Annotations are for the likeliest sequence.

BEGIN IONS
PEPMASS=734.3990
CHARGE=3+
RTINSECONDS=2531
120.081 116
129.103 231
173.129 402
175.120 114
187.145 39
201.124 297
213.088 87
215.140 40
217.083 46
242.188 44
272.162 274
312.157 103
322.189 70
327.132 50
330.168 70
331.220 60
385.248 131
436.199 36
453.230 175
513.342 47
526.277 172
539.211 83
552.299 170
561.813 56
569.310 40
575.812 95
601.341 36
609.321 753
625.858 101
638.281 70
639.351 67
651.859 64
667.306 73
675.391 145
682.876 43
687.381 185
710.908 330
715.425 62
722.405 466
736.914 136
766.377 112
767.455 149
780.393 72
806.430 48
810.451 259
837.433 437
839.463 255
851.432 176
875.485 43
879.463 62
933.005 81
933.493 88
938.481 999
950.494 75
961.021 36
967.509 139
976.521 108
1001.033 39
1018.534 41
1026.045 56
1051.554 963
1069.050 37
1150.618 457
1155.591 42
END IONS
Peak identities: {"y1": 175.120, "y2": 322.189, "y3": 453.230, "y4": 552.299, "y5": 609.321, "y6": 722.405, "y7": 837.433, "y8": 938.481, "y18²⁺": 1001.033, "b2": 201.124, "b3": 272.162, "b4": 385.248, "b5": 513.342, "b8": 839.463, "b10": 1051.554, "b10²⁺": 526.277, "b11": 1150.618, "b11²⁺": 575.812, "b13²⁺": 682.876, "y3-NH3": 436.199, "a2": 173.129, "internal IT-CO": 187.145, "internal DP": 213.088, "internal IT": 215.140, "internal TD": 217.083, "internal LK": 242.188, "internal PDV": 312.157, "internal PND": 327.132, "internal ITD": 330.168, "internal PNDPD": 539.211, "internal PNDPDV": 638.281, "immonium F": 120.081}
Leading candidate: SLALKPNDPDVITDLGVMFR (confidence 99%)
Chemical formula: C98H161N25O30S | Calculated monoisotopic mass: 2200.1562 Da | Mass error: +8.6 ppm | Matched intensity: 69% | Backbone bonds with an ion: 15 of 19 | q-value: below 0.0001 | Species: Nitratidesulfovibrio vulgaris | Observed mass: 2200.175 Da

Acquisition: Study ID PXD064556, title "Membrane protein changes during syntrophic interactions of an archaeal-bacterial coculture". The study's record names Nitratidesulfovibrio vulgaris str. Hildenborough and Methanococcus maripaludis S2. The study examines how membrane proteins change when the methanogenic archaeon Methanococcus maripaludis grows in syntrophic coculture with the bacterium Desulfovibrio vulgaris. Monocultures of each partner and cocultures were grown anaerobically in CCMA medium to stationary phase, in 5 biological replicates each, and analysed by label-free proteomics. Recorded for this sample: material: whole cells; medium: CCMA medium, anaerobic, 37 °C; time: stationary phase. Enzymatic digestion was performed using trypsin. Tandem mass spectra were obtained on Orbitrap Exploris 480 by means of HCD fragmentation.